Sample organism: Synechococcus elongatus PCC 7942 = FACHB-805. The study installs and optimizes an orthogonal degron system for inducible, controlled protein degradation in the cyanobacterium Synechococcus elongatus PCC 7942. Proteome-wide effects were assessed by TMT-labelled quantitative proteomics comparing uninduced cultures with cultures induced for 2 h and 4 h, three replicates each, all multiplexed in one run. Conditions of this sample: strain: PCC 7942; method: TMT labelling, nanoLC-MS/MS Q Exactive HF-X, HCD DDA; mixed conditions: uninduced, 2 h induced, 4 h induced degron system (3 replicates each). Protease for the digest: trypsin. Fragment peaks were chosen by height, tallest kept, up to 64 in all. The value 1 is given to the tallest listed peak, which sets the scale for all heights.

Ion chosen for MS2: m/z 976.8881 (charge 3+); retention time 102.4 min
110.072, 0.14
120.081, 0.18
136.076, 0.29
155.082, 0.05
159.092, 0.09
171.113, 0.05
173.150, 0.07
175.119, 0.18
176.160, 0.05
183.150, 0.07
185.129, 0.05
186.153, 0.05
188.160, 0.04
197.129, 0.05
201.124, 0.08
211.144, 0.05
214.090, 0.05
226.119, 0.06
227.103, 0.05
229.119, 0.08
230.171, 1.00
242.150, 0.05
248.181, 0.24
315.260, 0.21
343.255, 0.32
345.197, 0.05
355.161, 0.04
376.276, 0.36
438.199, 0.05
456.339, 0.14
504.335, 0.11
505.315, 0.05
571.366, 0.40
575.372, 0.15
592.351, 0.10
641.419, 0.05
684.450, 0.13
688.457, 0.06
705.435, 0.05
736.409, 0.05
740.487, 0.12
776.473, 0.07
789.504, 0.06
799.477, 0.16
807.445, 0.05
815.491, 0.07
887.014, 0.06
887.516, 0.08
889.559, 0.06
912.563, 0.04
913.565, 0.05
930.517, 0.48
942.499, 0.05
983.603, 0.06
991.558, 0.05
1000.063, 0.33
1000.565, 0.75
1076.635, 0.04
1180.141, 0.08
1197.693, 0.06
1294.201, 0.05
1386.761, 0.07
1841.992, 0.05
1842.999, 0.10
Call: (tmt)-ILDLMDPEGLREQLTWTIAQK(tmt) - confident
Modifications: a TMT 6/10/11-plex tag on the N-terminus and a TMT 6/10/11-plex tag on K21
Backbone bonds with an ion: 13 of 20
Order not fixed by the main ion series: P7-E8, G9-L14, T15-W16
Fragment matches:
110.072, 0.14 "n/a"
120.081, 0.18 "n/a"
136.076, 0.29 "n/a"
155.082, 0.05 "n/a"
159.092, 0.09 "immonium W"
171.113, 0.05 "n/a"
173.150, 0.07 "n/a"
175.119, 0.18 "n/a"
176.160, 0.05 "n/a"
183.150, 0.07 "n/a"
185.129, 0.05 "n/a"
186.153, 0.05 "n/a"
188.160, 0.04 "n/a"
197.129, 0.05 "n/a"
201.124, 0.08 "n/a"
211.144, 0.05 "n/a"
214.090, 0.05 "n/a"
226.119, 0.06 "n/a"
227.103, 0.05 "n/a"
229.119, 0.08 "n/a"
230.171, 1.00 "intact tag"
242.150, 0.05 "n/a"
248.181, 0.24 "n/a"
315.260, 0.21 "a1+"
343.255, 0.32 "b1+"
345.197, 0.05 "n/a"
355.161, 0.04 "n/a"
376.276, 0.36 "y1+"
438.199, 0.05 "n/a"
456.339, 0.14 "b2+"
504.335, 0.11 "y2+"
505.315, 0.05 "n/a"
571.366, 0.40 "b3+"
575.372, 0.15 "y3+"
592.351, 0.10 "n/a"
641.419, 0.05 "n/a"
684.450, 0.13 "b4+"
688.457, 0.06 "y4+"
705.435, 0.05 "n/a"
736.409, 0.05 "n/a"
740.487, 0.12 "n/a"
776.473, 0.07 "n/a"
789.504, 0.06 "y5+"
799.477, 0.16 "n/a"
807.445, 0.05 "n/a"
815.491, 0.07 "b5+"
887.014, 0.06 "y13++"
887.516, 0.08 "y13++ isotope"
889.559, 0.06 "n/a"
912.563, 0.04 "n/a"
913.565, 0.05 "n/a"
930.517, 0.48 "b6+"
942.499, 0.05 "n/a"
983.603, 0.06 "n/a"
991.558, 0.05 "y15-NH3++"
1000.063, 0.33 "y15++"
1000.565, 0.75 "y15++ isotope"
1076.635, 0.04 "y7+"
1180.141, 0.08 "n/a"
1197.693, 0.06 "n/a"
1294.201, 0.05 "n/a"
1386.761, 0.07 "n/a"
1841.992, 0.05 "n/a"
1842.999, 0.10 "n/a"